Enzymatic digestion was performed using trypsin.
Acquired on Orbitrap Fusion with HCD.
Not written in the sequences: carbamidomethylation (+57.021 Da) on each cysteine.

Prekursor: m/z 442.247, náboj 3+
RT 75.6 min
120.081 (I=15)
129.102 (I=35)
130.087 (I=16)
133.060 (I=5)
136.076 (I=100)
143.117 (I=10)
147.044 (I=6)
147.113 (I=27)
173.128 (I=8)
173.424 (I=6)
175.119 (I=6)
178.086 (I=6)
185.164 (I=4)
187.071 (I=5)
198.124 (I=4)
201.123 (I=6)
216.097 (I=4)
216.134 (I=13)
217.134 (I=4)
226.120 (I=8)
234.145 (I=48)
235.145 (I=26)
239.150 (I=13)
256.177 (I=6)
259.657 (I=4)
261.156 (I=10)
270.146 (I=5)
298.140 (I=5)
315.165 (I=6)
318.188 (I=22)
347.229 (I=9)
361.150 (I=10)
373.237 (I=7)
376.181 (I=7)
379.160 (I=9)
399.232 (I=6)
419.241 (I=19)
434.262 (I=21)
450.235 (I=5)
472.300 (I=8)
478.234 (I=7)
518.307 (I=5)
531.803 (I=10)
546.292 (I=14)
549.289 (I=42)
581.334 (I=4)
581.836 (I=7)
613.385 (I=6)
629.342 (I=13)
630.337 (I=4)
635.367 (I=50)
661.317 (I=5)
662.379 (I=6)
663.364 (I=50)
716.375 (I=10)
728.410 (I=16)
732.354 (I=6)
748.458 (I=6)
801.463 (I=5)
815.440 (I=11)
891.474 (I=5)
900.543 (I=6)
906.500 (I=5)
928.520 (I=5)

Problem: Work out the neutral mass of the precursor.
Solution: 1323.719 Da, the result of (m/z minus 1.00728) times 3.

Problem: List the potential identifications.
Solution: YVRPFLN[Deamidated]SISK 99%

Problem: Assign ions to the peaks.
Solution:
147.11  y1
234.15  y2
347.23  y3
434.26  y4
549.29  y5
662.38  y6
906.50  y8
531.80  y9 2+
581.33  y10 2+
419.24  b3
663.36  b5
891.47  b7
546.29  b9 2+
129.10  y1-H2O
130.09  y1-NH3
216.13  y2-H2O
235.15  a2
635.37  a5
173.13  int(SI-CO)
201.12  int(SI)
256.18  int(VR)
120.08  immonium F
136.08  immonium Y

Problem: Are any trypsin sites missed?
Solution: There are none.

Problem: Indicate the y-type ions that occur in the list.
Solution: y1, y2, y3, y4, y5, y6, y8, y9 and y10.

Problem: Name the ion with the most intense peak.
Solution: For m/z 136.076, the assignment is immonium Y: the immonium ion of tyrosine.

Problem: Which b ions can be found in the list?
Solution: b3, b5, b7 and b9.